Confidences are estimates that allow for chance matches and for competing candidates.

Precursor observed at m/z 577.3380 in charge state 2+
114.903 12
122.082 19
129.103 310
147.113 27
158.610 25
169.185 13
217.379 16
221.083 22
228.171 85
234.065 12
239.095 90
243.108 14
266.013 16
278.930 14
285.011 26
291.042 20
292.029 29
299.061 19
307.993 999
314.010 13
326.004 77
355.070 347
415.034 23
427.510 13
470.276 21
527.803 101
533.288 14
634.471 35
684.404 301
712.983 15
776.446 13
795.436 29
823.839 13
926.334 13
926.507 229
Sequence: VKNQPGINGVK
Chance of being right: 90%
Theoretical neutral mass: 1152.6615 Da; Mass error: -0.1 ppm; Share of listed intensity explained: 36%; Bonds covered: 4 of 10; From protein: Iron-sulfur cluster carrier protein (mrp, P0AF08); Order not shown by the fragments: N3-Q4, P5-V10
Peak assignments:
129.10  y1-H2O
147.11  y1
228.17  b2
470.28  b4
527.80  y10++
684.40  y7
795.44  y8-NH3
926.51  y9

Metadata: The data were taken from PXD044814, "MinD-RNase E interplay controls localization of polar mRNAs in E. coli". Source organism: Escherichia coli. The study asks which proteins localize E. coli mRNAs to the cell poles. Polar transcripts tagged with MS2 binding sites, or an untagged binding-site control, were expressed in a minicell-producing strain. Proteins bound to MS2-GFP were pulled down from purified minicells with anti-GFP and identified by LC-MS/MS. Minicells purified and lysed; anti-GFP pull-down of MS2-GFP-bound mRNA-protein complexes; on-bead trypsin digestion, C18 stage tips; nano-UPLC (Easy-nLC1000) 240-min gradient on Q Exactive Plus, HCD; MaxQuant/Perseus analysis. Recorded for this sample: strain: chi1488 (minicell-producing); material: minicells (cell poles); extract: anti-GFP pull-down of MS2-GFP-bound RNA, on-bead tryptic digest. Enzymatic digestion was performed using trypsin. Spectra from Q Exactive Plus. Charge deconvolution was applied to those fragments whose charge was readable.